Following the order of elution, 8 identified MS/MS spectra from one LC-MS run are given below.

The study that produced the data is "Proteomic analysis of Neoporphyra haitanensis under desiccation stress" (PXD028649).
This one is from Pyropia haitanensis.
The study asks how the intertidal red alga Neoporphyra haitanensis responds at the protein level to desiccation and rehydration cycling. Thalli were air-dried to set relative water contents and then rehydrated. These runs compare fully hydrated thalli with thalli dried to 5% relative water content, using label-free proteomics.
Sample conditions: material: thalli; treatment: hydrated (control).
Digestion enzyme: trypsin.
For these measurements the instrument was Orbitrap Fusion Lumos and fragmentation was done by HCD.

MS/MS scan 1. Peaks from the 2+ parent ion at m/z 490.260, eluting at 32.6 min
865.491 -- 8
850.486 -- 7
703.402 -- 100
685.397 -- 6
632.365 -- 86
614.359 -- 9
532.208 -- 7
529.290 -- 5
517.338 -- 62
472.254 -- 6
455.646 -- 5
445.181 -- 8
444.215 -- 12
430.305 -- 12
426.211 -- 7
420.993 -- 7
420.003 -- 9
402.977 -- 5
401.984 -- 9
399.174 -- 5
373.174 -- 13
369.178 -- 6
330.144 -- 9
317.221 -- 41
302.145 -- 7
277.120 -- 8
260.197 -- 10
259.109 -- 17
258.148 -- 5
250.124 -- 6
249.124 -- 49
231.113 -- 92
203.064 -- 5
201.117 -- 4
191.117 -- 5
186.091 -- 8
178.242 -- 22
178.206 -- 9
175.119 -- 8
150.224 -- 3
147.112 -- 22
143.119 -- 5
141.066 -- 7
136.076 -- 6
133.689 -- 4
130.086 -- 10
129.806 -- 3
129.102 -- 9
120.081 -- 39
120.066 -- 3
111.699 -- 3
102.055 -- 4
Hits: {"EFADSLGIK": 0.99}
Bonds covered: 7 of 8
What each peak is: 102.055: a1 | 120.081: imm F | 129.102: y1-H2O | 130.086: y1-NH3 | 147.112: y1 | 249.124: a2 | 258.148: internal SLG | 259.109: b2-H2O | 260.197: y2 | 277.120: b2 | 317.221: y3 | 330.144: b3-H2O | 373.174: internal DSLG | 430.305: y4 | 517.338: y5 | 532.208: b5-H2O | 614.359: y6-H2O | 632.365: y6 | 685.397: y7-H2O | 703.402: y7

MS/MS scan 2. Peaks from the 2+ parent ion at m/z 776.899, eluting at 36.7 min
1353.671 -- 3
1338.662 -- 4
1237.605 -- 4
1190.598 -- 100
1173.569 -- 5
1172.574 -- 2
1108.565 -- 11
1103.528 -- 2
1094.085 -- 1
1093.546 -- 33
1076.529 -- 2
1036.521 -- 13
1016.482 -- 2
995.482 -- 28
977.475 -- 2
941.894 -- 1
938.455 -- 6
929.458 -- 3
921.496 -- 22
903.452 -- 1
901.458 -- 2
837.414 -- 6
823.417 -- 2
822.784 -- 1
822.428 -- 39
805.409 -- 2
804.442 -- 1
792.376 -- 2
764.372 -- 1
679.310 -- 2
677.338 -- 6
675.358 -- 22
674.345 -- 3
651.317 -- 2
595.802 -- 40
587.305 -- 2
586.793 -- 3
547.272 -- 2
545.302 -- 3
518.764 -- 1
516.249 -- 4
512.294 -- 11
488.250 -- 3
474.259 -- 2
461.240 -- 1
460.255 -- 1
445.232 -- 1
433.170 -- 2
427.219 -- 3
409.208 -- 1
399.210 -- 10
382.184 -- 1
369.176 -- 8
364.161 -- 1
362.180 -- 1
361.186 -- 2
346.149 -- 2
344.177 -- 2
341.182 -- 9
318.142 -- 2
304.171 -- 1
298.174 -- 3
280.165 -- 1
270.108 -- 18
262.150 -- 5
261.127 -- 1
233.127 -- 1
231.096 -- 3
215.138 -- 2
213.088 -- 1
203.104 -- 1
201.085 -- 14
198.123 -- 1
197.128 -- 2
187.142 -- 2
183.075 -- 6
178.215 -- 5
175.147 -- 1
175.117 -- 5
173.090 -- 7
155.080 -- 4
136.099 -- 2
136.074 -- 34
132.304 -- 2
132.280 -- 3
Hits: {"LTTELGTYEAAVER": 0.99}
Bonds covered: 10 of 13
What each peak is: 136.074: imm Y | 175.117: y1 | 187.142: a2 | 197.128: b2-H2O | 215.138: b2 | 298.174: b3-H2O | 427.219: b4-H2O | 445.232: b4 | 474.259: y4 | 545.302: y5 | 674.345: y6 | 837.414: y7 | 938.455: y8 | 977.475: y9-H2O | 995.482: y9 | 1108.565: y10 | 1237.605: y11 | 1338.662: y12

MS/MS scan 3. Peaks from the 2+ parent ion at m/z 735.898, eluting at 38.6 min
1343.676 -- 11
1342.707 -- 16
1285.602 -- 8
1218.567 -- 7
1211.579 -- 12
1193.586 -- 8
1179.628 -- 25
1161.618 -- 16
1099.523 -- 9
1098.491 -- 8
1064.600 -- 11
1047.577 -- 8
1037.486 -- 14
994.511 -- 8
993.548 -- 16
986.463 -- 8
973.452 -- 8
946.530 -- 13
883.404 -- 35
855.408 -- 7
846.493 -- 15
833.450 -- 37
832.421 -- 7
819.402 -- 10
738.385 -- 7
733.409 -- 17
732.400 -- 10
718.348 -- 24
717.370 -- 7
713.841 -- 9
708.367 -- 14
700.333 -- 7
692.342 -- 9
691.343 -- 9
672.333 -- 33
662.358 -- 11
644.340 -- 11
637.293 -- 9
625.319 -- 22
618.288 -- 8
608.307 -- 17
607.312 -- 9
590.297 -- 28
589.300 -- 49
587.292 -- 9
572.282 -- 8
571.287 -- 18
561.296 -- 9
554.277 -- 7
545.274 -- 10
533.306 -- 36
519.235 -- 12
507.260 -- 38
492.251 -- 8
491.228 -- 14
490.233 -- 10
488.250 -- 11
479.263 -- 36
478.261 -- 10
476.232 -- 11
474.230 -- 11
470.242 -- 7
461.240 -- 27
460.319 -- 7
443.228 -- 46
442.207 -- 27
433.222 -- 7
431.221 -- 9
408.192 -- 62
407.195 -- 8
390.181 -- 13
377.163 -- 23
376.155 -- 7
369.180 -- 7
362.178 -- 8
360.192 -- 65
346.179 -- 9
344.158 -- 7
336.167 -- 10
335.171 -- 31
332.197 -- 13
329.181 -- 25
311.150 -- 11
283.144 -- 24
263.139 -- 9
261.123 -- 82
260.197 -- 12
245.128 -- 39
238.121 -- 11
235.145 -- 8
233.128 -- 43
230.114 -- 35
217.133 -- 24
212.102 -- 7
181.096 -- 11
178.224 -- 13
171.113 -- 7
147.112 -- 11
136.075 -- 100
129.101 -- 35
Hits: {"KYDAFLASDSIIK": 0.99}
Bonds covered: 10 of 12
What each peak is: 129.101: y1-H2O | 136.075: imm Y | 147.112: y1 | 260.197: y2 | 407.195: b3 | 460.319: y4 | 733.409: y7 | 738.385: b6 | 846.493: y8 | 993.548: y9 | 1047.577: y10-NH3 | 1064.600: y10 | 1098.491: b10 | 1161.618: y11-H2O | 1179.628: y11 | 1193.586: b11-H2O | 1211.579: b11 | 1342.707: y12

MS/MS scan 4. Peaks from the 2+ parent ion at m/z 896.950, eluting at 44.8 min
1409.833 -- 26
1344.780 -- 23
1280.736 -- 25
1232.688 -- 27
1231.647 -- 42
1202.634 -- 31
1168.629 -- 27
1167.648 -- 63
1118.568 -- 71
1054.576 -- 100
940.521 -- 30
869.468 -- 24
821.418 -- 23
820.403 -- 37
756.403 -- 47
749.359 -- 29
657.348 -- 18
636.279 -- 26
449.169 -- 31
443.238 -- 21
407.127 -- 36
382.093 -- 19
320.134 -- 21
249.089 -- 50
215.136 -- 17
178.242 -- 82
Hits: {"M(ox)TAELINAIAIEQGM(ox)R": 0.99}
Bonds covered: 8 of 15
What each peak is: 249.089: b2 | 320.134: b3 | 443.238: y4-CH4SO | 449.169: b4 | 636.279: y5 | 749.359: y6 | 756.403: y7-CH4SO | 820.403: y7 | 940.521: y9-CH4SO | 1118.568: y10 | 1167.648: y11-CH4SO | 1231.647: y11 | 1280.736: y12-CH4SO

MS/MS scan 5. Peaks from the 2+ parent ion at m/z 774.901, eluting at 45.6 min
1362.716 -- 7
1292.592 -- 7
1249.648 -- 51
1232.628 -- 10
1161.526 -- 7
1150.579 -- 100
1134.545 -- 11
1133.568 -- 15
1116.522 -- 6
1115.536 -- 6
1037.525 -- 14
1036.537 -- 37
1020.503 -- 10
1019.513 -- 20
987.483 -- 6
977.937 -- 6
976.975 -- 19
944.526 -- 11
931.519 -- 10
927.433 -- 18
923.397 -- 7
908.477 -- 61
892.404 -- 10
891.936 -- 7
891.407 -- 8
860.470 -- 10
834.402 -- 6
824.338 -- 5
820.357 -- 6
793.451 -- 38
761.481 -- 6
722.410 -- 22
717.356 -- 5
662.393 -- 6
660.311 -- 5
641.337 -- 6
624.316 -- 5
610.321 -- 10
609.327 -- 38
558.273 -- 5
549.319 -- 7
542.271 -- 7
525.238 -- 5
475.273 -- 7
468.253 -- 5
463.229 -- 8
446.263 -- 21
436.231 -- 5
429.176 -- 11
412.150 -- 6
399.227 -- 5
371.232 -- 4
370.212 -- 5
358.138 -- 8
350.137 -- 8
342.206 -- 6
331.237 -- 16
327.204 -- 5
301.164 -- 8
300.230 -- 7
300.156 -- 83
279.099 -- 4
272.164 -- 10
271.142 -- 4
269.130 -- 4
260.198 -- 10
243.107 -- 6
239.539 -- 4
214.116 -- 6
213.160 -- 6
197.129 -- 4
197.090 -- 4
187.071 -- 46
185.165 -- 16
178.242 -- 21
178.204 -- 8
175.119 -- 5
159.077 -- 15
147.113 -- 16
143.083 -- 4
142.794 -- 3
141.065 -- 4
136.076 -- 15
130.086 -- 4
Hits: {"GEIVNQDALYDALK": 0.99}
Bonds covered: 12 of 13
What each peak is: 130.086: y1-NH3 | 136.076: imm Y | 147.113: y1 | 159.077: a2 | 185.165: internal IV-CO | 187.071: b2 | 213.160: internal IV | 260.198: y2 | 272.164: a3 | 279.099: internal YD | 300.156: b3 | 327.204: internal IVN | 331.237: y3 | 342.206: internal EIV | 350.137: internal YDA | 358.138: internal NQD | 371.232: a4 | 399.227: b4 | 429.176: internal NQDA | 446.263: y4 | 609.327: y5 | 722.410: y6 | 793.451: y7 | 908.477: y8 | 1019.513: y9-NH3 | 1036.537: y9 | 1150.579: y10 | 1232.628: y11-NH3 | 1249.648: y11

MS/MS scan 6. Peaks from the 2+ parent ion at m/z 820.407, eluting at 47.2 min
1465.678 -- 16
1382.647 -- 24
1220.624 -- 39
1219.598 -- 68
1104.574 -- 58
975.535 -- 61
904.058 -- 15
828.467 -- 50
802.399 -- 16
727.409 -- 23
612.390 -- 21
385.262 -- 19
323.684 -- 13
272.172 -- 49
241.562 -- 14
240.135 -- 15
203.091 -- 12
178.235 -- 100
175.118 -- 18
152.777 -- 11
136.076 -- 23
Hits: {"VGTYDEFTDNILPR": 0.99}
Bonds covered: 10 of 13
What each peak is: 136.076: imm Y | 175.118: y1 | 240.135: b3-H2O | 272.172: y2 | 385.262: y3 | 612.390: y5 | 727.409: y6 | 828.467: y7 | 975.535: y8 | 1104.574: y9 | 1219.598: y10 | 1382.647: y11 | 1465.678: b13

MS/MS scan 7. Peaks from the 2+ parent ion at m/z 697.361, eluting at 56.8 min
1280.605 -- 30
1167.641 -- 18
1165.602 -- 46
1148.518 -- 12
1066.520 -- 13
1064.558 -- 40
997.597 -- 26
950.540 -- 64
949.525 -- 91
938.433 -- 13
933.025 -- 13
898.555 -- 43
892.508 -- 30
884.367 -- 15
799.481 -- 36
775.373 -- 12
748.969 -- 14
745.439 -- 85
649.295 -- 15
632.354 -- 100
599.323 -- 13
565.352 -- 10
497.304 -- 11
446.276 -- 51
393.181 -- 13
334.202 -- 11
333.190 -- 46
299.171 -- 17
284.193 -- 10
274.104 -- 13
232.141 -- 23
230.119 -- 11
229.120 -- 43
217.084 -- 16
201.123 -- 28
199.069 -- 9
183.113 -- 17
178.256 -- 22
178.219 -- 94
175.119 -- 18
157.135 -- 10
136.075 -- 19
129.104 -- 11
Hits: {"LDTDGFLWITGR": 0.99}
Bonds covered: 10 of 11
What each peak is: 175.119: y1 | 201.123: a2 | 217.084: internal DT | 229.120: b2 | 232.141: y2 | 274.104: internal TDG | 333.190: y3 | 446.276: y4 | 632.354: y5 | 649.295: b6 | 745.439: y6 | 892.508: y7 | 949.525: y8 | 1064.558: y9 | 1165.602: y10

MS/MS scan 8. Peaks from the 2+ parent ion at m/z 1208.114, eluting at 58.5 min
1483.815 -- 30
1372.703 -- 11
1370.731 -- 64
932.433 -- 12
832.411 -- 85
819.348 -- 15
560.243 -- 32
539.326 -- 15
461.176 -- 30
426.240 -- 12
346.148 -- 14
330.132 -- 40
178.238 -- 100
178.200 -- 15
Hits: {"DVDMVMQILPTNLIPDDTEKK": 0.90}
Bonds covered: 7 of 20
What each peak is: 330.132: b3 | 346.148: internal VDM | 426.240: internal LPTN | 461.176: b4 | 539.326: internal PTNLI | 560.243: b5 | 819.348: b7 | 832.411: y7 | 932.433: b8 | 1370.731: y12 | 1483.815: y13